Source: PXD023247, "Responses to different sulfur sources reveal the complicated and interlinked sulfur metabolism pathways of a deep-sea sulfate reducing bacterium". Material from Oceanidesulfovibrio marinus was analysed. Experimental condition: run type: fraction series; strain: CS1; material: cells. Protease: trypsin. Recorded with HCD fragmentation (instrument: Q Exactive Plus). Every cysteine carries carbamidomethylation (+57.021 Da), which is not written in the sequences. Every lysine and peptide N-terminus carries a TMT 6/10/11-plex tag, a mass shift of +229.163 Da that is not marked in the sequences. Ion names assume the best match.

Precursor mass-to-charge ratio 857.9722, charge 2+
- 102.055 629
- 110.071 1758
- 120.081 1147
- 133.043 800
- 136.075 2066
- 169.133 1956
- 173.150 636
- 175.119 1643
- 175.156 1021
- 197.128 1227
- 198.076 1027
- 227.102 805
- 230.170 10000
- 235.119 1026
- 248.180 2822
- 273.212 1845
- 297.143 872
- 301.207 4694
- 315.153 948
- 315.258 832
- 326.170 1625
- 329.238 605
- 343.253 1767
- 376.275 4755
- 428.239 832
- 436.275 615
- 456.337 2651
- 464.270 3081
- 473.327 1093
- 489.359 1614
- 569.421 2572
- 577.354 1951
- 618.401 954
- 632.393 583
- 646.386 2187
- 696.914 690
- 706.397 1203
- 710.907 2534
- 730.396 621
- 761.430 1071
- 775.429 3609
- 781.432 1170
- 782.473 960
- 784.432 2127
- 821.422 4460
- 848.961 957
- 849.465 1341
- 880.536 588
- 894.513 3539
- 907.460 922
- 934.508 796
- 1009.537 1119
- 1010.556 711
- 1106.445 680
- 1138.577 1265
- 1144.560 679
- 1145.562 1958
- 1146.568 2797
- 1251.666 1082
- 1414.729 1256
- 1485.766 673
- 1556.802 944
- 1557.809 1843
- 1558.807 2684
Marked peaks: 102.055 imm(E) | 120.081 imm(F) | 136.075 imm(Y) | 230.170 whole tag | 273.212 a1 | 301.207 b1 | 436.275 a2 | 464.270 b2 | 577.354 b3 | 646.386 b7++ | 706.397 b4 | 710.907 b8++ | 775.429 b9++ | 781.432 y4 | 821.422 b5 | 848.961 precursor-H2O++ | 849.465 precursor-H2O++ M+1 | 894.513 y5 | 934.508 b6 | 1009.537 y6 | 1138.577 y7 | 1251.666 y8 | 1414.729 y9
Shortlist:
1. AYIEDLKEEF [near certain]
Modifications: only the fixed ones; Explained intensity: 48%; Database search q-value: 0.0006; From protein: Argininosuccinate synthase (argG, A0A6P1ZFM9); Residues: 60-69; Termini: one end was not made by the enzyme; Residues whose order the peaks leave open: none